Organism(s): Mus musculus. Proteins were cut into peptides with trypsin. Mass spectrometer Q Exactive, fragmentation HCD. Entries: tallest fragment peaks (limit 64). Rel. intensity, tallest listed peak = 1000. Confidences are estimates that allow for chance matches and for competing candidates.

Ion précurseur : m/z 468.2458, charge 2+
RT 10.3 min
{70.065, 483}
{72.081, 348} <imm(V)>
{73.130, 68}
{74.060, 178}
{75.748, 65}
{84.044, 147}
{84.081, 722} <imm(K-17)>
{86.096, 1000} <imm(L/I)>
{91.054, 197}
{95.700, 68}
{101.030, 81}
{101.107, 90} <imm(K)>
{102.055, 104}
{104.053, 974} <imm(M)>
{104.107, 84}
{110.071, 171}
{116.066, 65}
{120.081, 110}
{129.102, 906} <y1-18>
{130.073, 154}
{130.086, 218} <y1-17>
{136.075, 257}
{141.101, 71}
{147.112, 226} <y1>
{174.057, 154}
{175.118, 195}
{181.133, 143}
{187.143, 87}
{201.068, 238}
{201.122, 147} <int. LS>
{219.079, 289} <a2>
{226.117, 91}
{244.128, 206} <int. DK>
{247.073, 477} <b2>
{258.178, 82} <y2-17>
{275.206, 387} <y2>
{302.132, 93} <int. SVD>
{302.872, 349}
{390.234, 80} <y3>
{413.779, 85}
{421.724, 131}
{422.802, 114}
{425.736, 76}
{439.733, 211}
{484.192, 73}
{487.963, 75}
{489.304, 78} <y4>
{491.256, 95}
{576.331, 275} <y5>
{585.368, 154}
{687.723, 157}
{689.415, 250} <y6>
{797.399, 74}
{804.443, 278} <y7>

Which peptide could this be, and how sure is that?
  MDLSVDKK - secure

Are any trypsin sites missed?
Cleavage did not occur after K7; the total is 1.

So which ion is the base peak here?
The annotation at m/z 86.096 is imm(L/I), which stands for the immonium ion of leucine or isoleucine.

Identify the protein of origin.
Trinucleotide repeat-containing gene 6B protein (Tnrc6b, Q8BKI2), residues 1117 to 1124.

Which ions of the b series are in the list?
b2.